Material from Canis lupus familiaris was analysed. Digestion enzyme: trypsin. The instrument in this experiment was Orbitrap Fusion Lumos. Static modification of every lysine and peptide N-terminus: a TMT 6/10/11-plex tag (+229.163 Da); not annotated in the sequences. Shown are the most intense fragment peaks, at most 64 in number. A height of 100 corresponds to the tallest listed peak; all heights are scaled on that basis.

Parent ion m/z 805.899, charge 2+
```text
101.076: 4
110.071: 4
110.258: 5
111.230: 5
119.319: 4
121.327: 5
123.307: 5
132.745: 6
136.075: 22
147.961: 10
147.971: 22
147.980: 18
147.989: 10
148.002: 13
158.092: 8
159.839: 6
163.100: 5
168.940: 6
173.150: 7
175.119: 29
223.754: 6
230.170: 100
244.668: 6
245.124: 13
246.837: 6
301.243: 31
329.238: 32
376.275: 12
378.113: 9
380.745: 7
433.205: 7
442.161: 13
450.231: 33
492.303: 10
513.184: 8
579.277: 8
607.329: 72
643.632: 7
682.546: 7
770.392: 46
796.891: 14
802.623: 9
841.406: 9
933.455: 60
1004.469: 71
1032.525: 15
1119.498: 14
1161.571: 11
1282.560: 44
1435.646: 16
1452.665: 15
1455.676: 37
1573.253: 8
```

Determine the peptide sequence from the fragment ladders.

Precursor m/z = 805.899, charge = 2+, neutral mass = 1609.783 Da.

y ions read from the C-terminal end; the starting point is water plus a proton (19.018):
y1 175.119: +156.101 = R
y? 450.231: +275.112 = possibly F + Q, or M(+15.99) + Q
y? 579.277: +129.046 = E
y? 841.406: +262.129 = possibly V + Y
y? 1004.469: +163.063 = Y
y? 1119.498: +115.029 = D
y? 1282.560: +163.062 = Y
From the last y ion to the intact peptide (MH+): 328.23 = V with the terminal +229.16

The b series goes from the N-terminus, and its starting value is a proton (1.007):
b1 329.238: +328.231 = V with the terminal +229.16
b2 492.303: +163.065 = Y
b3 607.329: +115.026 = D
b4 770.392: +163.063 = Y
b5 933.455: +163.063 = Y
b6 1032.525: +99.070 = V
b7 1161.571: +129.046 = E

Together the steps give VYDYYVE(275.112 Da)R, with each open stretch written as its mass.

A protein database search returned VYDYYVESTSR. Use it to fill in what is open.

Gap 275.112 -> STS (275.112)
The peptide's calculated mass is 1609.783 Da.

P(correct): 0.99
Peaks accounted for: 230.170 -> tag ion | 607.329 -> b3+ | 1004.469 -> y8+ | 933.455 -> b5+ | 770.392 -> b4+ | 1282.560 -> y10+ | 450.231 -> y4+ | 329.238 -> b1+ | 301.243 -> a1+ | 175.119 -> y1+ | 136.075 -> imm Y | 1032.525 -> b6+ | 796.891 -> precursor-H2O++ | 1119.498 -> y9+ | 442.161 -> internal YDY | 245.124 -> y2-NH3+ | 1161.571 -> b7+ | 492.303 -> b2+ | 841.406 -> y7+ | 158.092 -> y1-NH3+ | 579.277 -> y5+ | 433.205 -> y4-NH3+